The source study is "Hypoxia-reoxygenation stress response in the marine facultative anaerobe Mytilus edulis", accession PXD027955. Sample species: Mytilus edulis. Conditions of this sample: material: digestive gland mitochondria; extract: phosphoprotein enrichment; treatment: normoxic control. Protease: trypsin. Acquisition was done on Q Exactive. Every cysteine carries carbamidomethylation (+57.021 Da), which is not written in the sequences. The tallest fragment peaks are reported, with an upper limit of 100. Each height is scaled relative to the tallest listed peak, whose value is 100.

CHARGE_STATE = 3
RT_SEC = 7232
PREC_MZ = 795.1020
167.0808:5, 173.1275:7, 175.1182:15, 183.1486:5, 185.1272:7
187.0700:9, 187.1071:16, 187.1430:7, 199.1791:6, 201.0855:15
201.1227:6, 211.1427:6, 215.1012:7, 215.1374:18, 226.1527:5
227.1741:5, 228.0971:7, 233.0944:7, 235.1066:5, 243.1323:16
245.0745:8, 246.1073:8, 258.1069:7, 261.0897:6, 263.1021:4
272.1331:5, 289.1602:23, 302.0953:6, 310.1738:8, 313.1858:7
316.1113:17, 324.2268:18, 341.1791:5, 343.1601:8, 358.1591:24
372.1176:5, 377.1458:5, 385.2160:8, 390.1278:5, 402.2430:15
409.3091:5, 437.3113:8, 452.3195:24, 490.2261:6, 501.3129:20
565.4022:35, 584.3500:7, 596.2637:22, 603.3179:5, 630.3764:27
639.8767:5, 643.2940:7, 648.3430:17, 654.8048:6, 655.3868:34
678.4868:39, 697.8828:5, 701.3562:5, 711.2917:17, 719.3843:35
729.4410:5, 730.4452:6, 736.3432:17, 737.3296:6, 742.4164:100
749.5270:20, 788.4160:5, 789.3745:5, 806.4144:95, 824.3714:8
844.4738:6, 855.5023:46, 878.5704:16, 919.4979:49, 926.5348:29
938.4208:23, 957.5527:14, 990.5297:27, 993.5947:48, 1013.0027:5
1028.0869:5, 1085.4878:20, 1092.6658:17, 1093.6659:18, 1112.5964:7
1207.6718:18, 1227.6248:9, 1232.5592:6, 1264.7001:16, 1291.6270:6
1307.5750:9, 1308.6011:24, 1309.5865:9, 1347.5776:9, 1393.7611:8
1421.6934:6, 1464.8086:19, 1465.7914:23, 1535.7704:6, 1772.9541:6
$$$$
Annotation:
175.1182 → y1 +R
289.1602 → y2 +N
402.2430 → y3 +L
501.3129 → y4 +V
648.3430 → y5 +M(+15.99)
719.3843 → y6 +A
806.4144 → y7 +S
919.4979 → y8 +L
990.5297 → y9 +A
1291.6270 → y12 +DGE
226.1527 → b2 +KP
452.3195 → b4 +LL
565.4022 → b5 +I
678.4868 → b6 +I
749.5270 → b7 +A
878.5704 → b8 +E
993.5947 → b9 +D
1092.6658 → b10 +V
1207.6718 → b11 +D
1264.7001 → b12 +G
1393.7611 → b13 +E
1464.8086 → b14 +A
272.1331 → y2-NH3
385.2160 → y3-NH3
584.3500 → y5-CH4SO
655.3868 → y6-CH4SO
742.4164 → y7-CH4SO
788.4160 → y7-H2O
789.3745 → y7-NH3
855.5023 → y8-CH4SO
926.5348 → y9-CH4SO
1112.5964 → y11-CH4SO
1227.6248 → y12-CH4SO
258.1069 → int GEA
302.0953 → int DGE
316.1113 → int AED
324.2268 → int PLL
437.3113 → int PLLI
1093.6659 → b10 13C
Peptide matches:
1) KPLLIIAEDVDGEALSAM(+15.99)VLNR | 99%
Formula: C104H179N27O34S; Calculated monoisotopic mass: 2382.2828 Da; Bonds covered: 19 of 21; Protein match: Heat shock protein 60 (MEDL_10529, A0A8S3QF81); Residues: 292-313; Precursor neutral mass: 2382.284 Da